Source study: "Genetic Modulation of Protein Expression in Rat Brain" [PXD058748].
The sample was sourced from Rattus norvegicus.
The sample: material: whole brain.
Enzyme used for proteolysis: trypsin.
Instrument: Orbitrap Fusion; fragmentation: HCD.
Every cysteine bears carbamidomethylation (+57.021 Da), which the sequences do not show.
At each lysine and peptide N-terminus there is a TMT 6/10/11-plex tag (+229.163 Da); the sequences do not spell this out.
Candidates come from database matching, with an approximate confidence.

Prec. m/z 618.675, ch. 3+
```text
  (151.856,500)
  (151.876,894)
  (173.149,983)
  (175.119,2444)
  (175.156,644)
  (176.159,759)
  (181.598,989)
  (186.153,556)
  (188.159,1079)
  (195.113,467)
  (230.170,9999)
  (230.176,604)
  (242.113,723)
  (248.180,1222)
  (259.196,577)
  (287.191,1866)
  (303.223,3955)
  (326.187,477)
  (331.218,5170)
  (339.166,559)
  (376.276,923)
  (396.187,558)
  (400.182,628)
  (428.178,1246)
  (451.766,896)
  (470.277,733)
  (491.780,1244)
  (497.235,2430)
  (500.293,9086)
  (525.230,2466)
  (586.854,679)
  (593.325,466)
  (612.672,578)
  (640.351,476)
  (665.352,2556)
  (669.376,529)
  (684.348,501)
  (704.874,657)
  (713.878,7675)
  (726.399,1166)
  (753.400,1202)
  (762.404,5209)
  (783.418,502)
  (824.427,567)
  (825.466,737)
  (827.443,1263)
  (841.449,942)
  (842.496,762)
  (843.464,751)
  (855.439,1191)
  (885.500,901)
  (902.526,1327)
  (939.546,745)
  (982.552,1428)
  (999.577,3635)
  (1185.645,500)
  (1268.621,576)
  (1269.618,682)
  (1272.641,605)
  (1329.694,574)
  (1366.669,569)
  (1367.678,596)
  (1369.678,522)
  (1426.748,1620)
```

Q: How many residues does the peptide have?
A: 14 residues long.

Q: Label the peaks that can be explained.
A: 175.119 -> y(1) +R, 902.526 -> y(6), 451.766 -> y(6)++, 999.577 -> y(7) +P, 500.293 -> y(7)++, 1185.645 -> y(9) +GE, 593.325 -> y(9)++, 1329.694 -> y(11) +GS, 665.352 -> y(11)++, 1426.748 -> y(12) +P, 713.878 -> y(12)++, 762.404 -> y(13)++ +P, 331.218 -> b(1) +T, 669.376 -> b(5), 726.399 -> b(6) +G, 855.439 -> b(7) +E, 885.500 -> y(6)-NH3, 982.552 -> y(7)-NH3, 491.780 -> y(7)-NH3++, 704.874 -> y(12)-H2O++, 753.400 -> y(13)-H2O++, 303.223 -> a(1), 827.443 -> a(7), 612.672 -> precursor-H2O+++, 195.113 -> internal PP, 242.113 -> internal PGS, 339.166 -> internal PPGS, 396.187 -> internal PPGSG, 428.178 -> internal PGSGE, 525.230 -> internal PPGSGE, 825.466 -> internal PPKSGE, 230.170 -> cleaved tag

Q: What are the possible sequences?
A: TPPGSGEPPKSGER
Probability: 0.99
Runners-up: -